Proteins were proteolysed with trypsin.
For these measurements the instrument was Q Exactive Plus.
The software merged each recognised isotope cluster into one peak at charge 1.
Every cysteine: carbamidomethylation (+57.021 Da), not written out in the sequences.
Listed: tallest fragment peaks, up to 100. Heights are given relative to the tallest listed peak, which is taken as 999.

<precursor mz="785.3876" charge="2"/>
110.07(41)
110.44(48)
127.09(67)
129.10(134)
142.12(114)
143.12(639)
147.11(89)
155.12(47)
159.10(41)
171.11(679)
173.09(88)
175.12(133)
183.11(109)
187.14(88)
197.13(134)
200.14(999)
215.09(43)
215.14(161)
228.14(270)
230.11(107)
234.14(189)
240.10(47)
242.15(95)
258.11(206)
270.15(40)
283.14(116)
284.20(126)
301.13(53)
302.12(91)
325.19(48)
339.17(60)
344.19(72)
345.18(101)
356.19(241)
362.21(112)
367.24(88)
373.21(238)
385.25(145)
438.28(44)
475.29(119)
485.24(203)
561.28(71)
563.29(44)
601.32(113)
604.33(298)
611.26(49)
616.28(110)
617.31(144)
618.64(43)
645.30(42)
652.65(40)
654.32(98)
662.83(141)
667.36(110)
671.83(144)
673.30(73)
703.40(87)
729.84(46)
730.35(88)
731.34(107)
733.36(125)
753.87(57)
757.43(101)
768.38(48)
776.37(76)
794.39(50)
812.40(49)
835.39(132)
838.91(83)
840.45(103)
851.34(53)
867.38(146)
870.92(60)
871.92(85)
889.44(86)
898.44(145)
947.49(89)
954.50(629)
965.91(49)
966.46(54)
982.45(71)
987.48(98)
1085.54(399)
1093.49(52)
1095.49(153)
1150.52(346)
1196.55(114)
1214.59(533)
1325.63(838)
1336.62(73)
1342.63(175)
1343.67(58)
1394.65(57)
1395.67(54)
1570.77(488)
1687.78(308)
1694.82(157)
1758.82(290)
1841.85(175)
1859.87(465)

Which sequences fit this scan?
{"NIQEMGGHVEIQSK": "almost certain, 99%"}

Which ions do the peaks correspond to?
y1 at 147.11, y2 at 234.14, y3 at 362.21, y4 at 475.29, y5 at 604.33, y6 at 703.40, y7 at 840.45, y9 at 954.50, y10 at 1085.54, y11 at 1214.59, y12 at 1342.63, y12(2+) at 671.83, b2 at 228.14, b3 at 356.19, b4 at 485.24, b5 at 616.28, b6 at 673.30, b8 at 867.38, b9 at 966.46, b10 at 1095.49, b12 at 1336.62, y1-H2O at 129.10, y3-H2O at 344.19, y3-NH3 at 345.18, y12-NH3 at 1325.63, y12-H2O(2+) at 662.83, b3-NH3 at 339.17, a2 at 200.14, precursor-H2O(2+) at 776.37, internal QE-CO at 230.11, internal QE-H2O at 240.10, internal IQ at 242.15, internal QE at 258.11, imm. H at 110.07

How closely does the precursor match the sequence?
Error -0.7 ppm vs. calculated m/z 785.3881.

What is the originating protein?
Chemotaxis protein CheA (WP5S18C02_29340, A0A6S5JWH0), residues 509 to 522; it is shared, with other genes numbering 8.

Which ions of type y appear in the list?
y1, y2, y3, y4, y5, y6, y7, y9, y10, y11 and y12.

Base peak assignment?
The annotation at m/z 200.14 is a2, which stands for the first 2 residues (NI), charge 1+, minus CO.